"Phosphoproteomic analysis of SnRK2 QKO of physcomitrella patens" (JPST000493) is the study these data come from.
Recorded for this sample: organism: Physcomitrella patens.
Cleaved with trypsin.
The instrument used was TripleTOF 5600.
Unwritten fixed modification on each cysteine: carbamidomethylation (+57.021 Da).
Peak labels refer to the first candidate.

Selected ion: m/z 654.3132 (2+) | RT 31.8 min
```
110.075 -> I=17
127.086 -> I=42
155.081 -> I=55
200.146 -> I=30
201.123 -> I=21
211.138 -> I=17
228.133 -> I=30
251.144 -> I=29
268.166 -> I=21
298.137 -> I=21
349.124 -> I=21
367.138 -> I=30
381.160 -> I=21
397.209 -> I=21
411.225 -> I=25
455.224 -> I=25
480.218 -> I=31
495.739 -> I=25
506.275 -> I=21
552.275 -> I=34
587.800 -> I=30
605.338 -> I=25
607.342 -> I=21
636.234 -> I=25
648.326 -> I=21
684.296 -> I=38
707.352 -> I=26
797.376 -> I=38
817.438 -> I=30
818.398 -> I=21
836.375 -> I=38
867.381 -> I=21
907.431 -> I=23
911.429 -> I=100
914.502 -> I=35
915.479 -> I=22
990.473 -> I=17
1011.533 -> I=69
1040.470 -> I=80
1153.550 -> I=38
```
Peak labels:
a_2 127.086
b_2 155.081
NL internal 228.133
b_3 268.166
NDH internal 367.138
b_4 397.209
y_4 455.224
LNDH internal 480.218
b_9 2+ 495.739
b_10 2+ 552.275
b_11 2+ 587.800
y_6 684.296
y_7 797.376
b_8-NH3 836.375
y_8 911.429
b_9 990.473
y_9 1040.470
y_10 1153.550
Top candidate: GPLENLNDHLAD, probability 99%
Mass error: -2.7 ppm
Matched intensity: 55%
Measured neutral mass: 1306.612 Da
Order not fixed by the main ion series: G1-P2, N7-D8